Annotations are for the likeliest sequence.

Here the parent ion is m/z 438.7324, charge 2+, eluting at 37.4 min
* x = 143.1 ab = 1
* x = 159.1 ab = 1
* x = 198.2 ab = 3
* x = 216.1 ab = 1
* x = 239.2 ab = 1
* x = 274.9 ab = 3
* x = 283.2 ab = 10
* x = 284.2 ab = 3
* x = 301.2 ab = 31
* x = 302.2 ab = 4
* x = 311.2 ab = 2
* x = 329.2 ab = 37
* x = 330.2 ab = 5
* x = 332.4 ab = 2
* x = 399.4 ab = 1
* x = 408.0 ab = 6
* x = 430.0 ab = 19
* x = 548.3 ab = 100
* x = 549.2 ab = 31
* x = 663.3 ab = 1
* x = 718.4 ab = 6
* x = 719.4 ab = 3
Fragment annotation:
* 159.1 = b(2)
* 198.2 = b(3)-H2O
* 216.1 = b(3)
* 274.9 = y(4)²⁺
* 301.2 = a(4)
* 311.2 = b(4)-H2O
* 329.2 = b(4)
* 430.0 = prec-H2O²⁺
* 548.3 = y(4)
* 549.2 = y(4) iso1
* 718.4 = y(6)
* 719.4 = y(6) iso1
Best hit: GTGIPFER
Certainty: 0.90
Lower-ranked matches: -
PTMs: none
Molecular formula: C39H61N11O12
Theoretical neutral mass: 875.4501 Da
Precursor mass error: +0.1 ppm
Intensity explained: 87%
Bond coverage: 3 of 7
Protein match: Galectin (Lgals7, Q9CRB1)
Position in protein: 76-83
Protein's organism: Mus musculus
Observed mass: 875.450 Da
Order taken from the database: G1-T2, P5-R8

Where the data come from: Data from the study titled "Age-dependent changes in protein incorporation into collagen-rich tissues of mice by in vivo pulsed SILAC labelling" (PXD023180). This sample is of Mus musculus origin. The sample: treatment: pulsed SILAC heavy lysine diet. The digest was prepared with trypsin. Note that fragmentation was by CID. Fragments were measured at unit resolution, so match them within 0.5 m/z.